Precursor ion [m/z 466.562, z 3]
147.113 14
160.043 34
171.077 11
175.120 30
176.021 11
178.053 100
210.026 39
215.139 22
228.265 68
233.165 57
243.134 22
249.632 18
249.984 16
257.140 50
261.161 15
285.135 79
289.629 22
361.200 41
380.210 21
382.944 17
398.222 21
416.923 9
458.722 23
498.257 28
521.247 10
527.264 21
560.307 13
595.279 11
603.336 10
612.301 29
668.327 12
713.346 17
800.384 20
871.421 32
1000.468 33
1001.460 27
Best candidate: HFIEASTNHWR, 99%
Monoisotopic mass: 1396.6636 Da
Intensity explained: 57%
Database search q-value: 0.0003
Residues whose order the peaks leave open: H1-F2
What each peak is:
147.113 14 n/a
160.043 34 n/a
171.077 11 n/a
175.120 30 y1
176.021 11 n/a
178.053 100 n/a
210.026 39 n/a
215.139 22 int(IE-CO)
228.265 68 n/a
233.165 57 int(FI-CO)
243.134 22 int(IE)
249.632 18 y3^2
249.984 16 n/a
257.140 50 a2
261.161 15 int(FI)
285.135 79 b2
289.629 22 n/a
361.200 41 y2
380.210 21 b3-H2O
382.944 17 n/a
398.222 21 b3
416.923 9 n/a
458.722 23 n/a
498.257 28 y3
521.247 10 n/a
527.264 21 b4
560.307 13 n/a
595.279 11 y4-NH3
603.336 10 n/a
612.301 29 y4
668.327 12 n/a
713.346 17 y5
800.384 20 y6
871.421 32 y7
1000.468 33 y8
1001.460 27 n/a

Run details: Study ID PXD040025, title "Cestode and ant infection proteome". The origin of the sample is Temnothorax nylanderi. Enzyme used for proteolysis: trypsin. The spectra come from Q Exactive HF, and fragmentation was by HCD.